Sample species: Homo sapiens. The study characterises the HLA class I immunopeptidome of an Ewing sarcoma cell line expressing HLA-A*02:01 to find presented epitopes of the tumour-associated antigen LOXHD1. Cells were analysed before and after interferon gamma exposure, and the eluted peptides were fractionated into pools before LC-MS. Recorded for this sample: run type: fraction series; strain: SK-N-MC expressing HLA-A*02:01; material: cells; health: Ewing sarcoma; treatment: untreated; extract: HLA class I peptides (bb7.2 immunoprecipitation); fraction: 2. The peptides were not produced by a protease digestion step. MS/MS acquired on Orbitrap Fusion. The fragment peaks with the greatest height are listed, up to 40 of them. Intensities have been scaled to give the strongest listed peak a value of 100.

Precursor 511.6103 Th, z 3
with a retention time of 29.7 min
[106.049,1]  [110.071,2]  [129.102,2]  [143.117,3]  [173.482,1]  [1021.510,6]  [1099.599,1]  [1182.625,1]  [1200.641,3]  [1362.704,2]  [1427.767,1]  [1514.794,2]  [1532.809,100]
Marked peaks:
| m/z | ion |
|---|---|
| 106.049 | y1 |
| 1362.704 | y13 |
| 1099.599 | b10 |
| 1200.641 | b11 |
| 1427.767 | b14 |
| 1182.625 | b11-H2O |
| 143.117 | a2 |
| 1532.809 | p |
| 110.071 | immonium H |
Candidate: GLGKGHKFHHTIGGS
P(correct): 0.90
Other possibilities: none
Formula: C68H105N23O18; Backbone bonds with an ion: 4 of 14; Organism: Homo sapiens; Order not fixed by the main ion series: G1-L2, G3-H10, I12-G14